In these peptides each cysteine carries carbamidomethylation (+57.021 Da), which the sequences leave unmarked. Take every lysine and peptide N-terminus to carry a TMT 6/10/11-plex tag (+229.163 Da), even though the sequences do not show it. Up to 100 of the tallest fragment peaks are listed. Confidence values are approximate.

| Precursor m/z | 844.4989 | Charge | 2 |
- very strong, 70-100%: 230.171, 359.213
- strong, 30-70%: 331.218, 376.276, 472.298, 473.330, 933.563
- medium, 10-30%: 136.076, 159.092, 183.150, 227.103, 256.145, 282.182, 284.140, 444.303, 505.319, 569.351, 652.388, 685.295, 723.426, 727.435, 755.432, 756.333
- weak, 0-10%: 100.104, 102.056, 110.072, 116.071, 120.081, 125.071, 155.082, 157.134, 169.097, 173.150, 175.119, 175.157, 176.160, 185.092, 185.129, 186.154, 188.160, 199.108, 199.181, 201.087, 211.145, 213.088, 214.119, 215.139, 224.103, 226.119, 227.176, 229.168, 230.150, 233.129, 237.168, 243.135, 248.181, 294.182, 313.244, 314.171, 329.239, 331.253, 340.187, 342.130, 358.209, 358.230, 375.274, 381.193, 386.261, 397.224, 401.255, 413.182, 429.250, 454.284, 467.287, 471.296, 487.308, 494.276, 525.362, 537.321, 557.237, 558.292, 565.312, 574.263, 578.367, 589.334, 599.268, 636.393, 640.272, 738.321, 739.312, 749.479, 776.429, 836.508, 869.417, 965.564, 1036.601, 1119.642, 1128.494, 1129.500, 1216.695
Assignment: ELPWPLAFEK
How sure: 99%
Molecular formula: C77[13C]8H128N14[15N]2O19; Theoretical neutral mass: 1686.9751 Da; Precursor error: +4.8 ppm; Matched intensity: 65%; Bonds covered: 9 of 9; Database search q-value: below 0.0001
Labelled peaks: 359.213 = b1, 230.171 = cleaved tag, 376.276 = y1, 472.298 = b2, 933.563 = y6, 331.218 = a1, 652.388 = y3, 723.426 = y4, 159.092 = imm W, 284.140 = int. PW, 444.303 = a2, 505.319 = y2, 727.435 = a4, 569.351 = b3, 256.145 = int. PW-CO, 183.150 = int. LP-CO, 755.432 = b4, 282.182 = int. PLA, 211.145 = int. LP, 120.081 = imm F, 1216.695 = y8, 836.508 = y5, 1119.642 = y7, 381.193 = int. PWP, 565.312 = int. PWPLA, 965.564 = b6, 1036.601 = b7, 429.250 = int. PLAF, 102.056 = imm E, 397.224 = int. LPW, 454.284 = b2-H2O, 558.292 = int. PLAFE, 487.308 = y2-H2O, 467.287 = y6²⁺, 494.276 = int. LPWP, 157.134 = int. LA-CO, 185.129 = int. LA

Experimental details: Sample origin: Mus musculus. Experimental condition: material: skeletal muscle. The peptides result from digestion with trypsin. Instrument for these spectra: Q Exactive HF.